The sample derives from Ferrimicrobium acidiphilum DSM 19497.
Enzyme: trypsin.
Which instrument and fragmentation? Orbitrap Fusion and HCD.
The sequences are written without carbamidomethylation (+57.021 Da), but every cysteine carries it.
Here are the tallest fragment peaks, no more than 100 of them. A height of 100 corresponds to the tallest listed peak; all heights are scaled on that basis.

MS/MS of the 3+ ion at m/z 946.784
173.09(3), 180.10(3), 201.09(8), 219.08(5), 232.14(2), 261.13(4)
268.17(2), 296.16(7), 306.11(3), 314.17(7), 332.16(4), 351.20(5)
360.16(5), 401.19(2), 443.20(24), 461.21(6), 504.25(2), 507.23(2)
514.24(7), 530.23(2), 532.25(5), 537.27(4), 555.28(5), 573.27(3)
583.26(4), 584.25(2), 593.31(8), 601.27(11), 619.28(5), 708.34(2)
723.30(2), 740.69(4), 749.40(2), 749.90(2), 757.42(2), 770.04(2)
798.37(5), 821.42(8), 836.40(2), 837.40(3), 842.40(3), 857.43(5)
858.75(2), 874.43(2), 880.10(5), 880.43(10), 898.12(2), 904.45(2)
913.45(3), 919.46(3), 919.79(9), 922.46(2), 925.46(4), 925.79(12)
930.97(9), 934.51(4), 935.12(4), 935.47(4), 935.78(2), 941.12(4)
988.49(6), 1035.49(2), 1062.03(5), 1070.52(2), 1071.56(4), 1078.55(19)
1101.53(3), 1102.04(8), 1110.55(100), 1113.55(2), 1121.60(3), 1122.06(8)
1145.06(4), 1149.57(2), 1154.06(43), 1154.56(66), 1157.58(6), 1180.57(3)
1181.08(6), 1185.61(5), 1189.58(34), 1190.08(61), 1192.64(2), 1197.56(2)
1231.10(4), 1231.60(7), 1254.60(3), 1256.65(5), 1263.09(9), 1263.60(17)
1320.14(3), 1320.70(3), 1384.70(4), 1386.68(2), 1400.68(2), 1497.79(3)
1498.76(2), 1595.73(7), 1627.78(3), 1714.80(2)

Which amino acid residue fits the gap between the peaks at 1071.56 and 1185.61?
Gap 114.05: asparagine (N), residue mass 114.04.

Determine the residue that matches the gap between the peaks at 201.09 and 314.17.
The difference is 113.08, which corresponds to leucine or isoleucine (L/I), residue mass 113.08.

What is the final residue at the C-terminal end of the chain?
Arginine, written R.

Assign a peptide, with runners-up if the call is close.
EALM(ox)ASPFDFSELQANHILDM(ox)TLGR, probability 99%

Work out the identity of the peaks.
173.09 a2; 201.09 b2; 219.08 internal M(ox)A; 232.14 y2; 261.13 internal LM(ox); 296.16 b3-H2O; 306.11 internal M(ox)AS; 314.17 b3; 332.16 internal ALM(ox); 360.16 internal PFD; 443.20 b4-H2O; 461.21 b4; 504.25 a5; 507.23 internal PFDF; 514.24 b5-H2O; 532.25 b5; 555.28 b6-CH4SO; 593.31 y5; 601.27 b6-H2O; 619.28 b6; 708.34 y6; 723.30 internal PFDFSE; 749.40 y13²⁺; 749.90 y13²⁺ M+1; 757.42 y7-CH4SO; 821.42 y7; 842.40 y22³⁺; 857.43 y15²⁺; 880.10 y23³⁺; 880.43 y23³⁺ M+1; 922.46 y16-NH3²⁺; 925.46 parent-CH4SO³⁺; 930.97 y16²⁺; 934.51 y8; 941.12 parent-NH3³⁺; 988.49 y17²⁺; 1062.03 y18²⁺; 1071.56 y9; 1078.55 y19-CH4SO²⁺; 1101.53 y19-H2O²⁺; 1102.04 y19-NH3²⁺; 1110.55 y19²⁺; 1122.06 y20-CH4SO²⁺; 1145.06 y20-H2O²⁺; 1154.06 y20²⁺; 1154.56 y20²⁺ M+1; 1157.58 y21-CH4SO²⁺; 1180.57 y21-H2O²⁺; 1181.08 y21-NH3²⁺; 1185.61 y10; 1189.58 y21²⁺; 1190.08 y21²⁺ M+1; 1231.10 y22-CH4SO²⁺; 1231.60 y22-CH4SO²⁺ M+1; 1256.65 y11; 1263.09 y22²⁺; 1263.60 y22²⁺ M+1; 1384.70 y12; 1497.79 y13